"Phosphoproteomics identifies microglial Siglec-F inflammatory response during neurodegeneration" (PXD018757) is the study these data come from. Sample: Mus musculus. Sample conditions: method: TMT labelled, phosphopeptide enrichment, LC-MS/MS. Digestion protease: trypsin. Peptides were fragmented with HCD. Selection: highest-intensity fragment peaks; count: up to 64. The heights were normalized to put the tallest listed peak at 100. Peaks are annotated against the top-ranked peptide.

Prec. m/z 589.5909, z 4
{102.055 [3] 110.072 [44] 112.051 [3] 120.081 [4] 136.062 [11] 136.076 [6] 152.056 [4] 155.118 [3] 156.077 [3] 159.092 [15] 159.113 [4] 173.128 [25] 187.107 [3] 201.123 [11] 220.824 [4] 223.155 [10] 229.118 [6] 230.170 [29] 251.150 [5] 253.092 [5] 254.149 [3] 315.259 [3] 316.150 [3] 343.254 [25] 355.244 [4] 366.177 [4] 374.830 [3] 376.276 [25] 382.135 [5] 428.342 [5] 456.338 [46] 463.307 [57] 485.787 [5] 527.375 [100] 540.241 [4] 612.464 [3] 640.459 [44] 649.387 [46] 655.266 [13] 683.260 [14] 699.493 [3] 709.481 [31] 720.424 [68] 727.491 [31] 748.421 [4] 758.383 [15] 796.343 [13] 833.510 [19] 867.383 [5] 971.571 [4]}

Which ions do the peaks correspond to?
{"376.276": "y1+", "463.307": "y2+", "649.387": "y3+", "720.424": "y4+", "833.510": "y5+", "485.787": "y6++", "758.383": "y11++", "343.254": "b1+", "456.338": "b2+", "527.375": "b3+", "640.459": "b4+", "727.491": "b5+", "223.155": "y2-H2O++", "709.481": "b5-H2O+", "315.259": "a1+", "428.342": "a2+", "612.464": "a4+", "699.493": "a5+", "159.113": "internal-SV-CO", "173.128": "internal-LS-CO", "187.107": "internal-SV", "201.123": "internal-LS", "229.118": "internal-ID", "251.150": "internal-HL", "253.092": "internal-DH", "316.150": "internal-SID", "366.177": "internal-DHL", "382.135": "internal-EDH", "102.055": "imm(E)", "110.072": "imm(H)", "159.092": "imm(W)", "230.170": "whole tag"}

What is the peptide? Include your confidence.
[TMT6plex]-LIALSIDSVEDHLAWSK[TMT6plex]
Match probability: 0.99
Could also be: -